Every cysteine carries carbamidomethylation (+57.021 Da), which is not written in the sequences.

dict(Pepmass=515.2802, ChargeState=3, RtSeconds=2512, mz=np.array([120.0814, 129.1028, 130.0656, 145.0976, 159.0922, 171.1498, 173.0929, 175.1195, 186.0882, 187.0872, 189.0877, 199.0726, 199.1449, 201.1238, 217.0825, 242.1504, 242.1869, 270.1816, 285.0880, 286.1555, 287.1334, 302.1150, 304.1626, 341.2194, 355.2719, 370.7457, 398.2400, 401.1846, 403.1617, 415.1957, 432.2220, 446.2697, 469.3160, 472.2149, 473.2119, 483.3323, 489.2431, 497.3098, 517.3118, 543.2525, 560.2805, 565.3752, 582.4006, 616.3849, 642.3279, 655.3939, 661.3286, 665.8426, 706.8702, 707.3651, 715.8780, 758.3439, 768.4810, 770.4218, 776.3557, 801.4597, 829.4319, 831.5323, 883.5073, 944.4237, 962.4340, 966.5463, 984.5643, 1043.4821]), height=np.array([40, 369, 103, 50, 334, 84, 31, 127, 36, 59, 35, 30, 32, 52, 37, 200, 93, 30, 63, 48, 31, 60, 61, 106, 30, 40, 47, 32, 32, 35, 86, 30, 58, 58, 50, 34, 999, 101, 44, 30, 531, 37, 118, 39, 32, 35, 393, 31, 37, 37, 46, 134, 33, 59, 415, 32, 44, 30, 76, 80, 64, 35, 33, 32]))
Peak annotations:
  145.0976 TA-CO internal
  159.0922 imm(W)
  173.0929 TA internal
  175.1195 y1
  186.0882 GQ internal
  189.0877 DT-CO internal
  199.0726 DT-H2O internal
  217.0825 DT internal
  242.1504 LQ internal
  242.1869 b2
  286.1555 y2-H2O
  287.1334 y2-NH3
  302.1150 WD internal
  304.1626 y2
  341.2194 LQV internal
  355.2719 b3
  401.1846 VWD internal
  403.1617 WDT internal
  415.1957 y3-NH3
  432.2220 y3
  469.3160 KLQV internal
  472.2149 y4-NH3
  473.2119 y8-NH3++
  483.3323 b4
  489.2431 y4
  543.2525 y5-NH3
  560.2805 y5
  565.3752 b5-NH3
  582.4006 b5
  661.3286 y6
  706.8702 y12-H2O++
  707.3651 y12-NH3++
  715.8780 y12++
  758.3439 y7-H2O
  768.4810 b6
  776.3557 y7
  883.5073 b7
  944.4237 y8-H2O
  962.4340 y8
  966.5463 b8-H2O
  984.5643 b8
Peptide matches:
1. IKLQVWDTAGQER: 0.99
Chemical formula: C68H110N20O21; Monoisotopic mass: 1542.8154 Da; Precursor error: +2.2 ppm; Backbone bonds with an ion: 12 of 12; Order taken from the database: none

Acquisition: The sample was obtained from Homo sapiens. Digest: trypsin. Fragment ions were generated by HCD.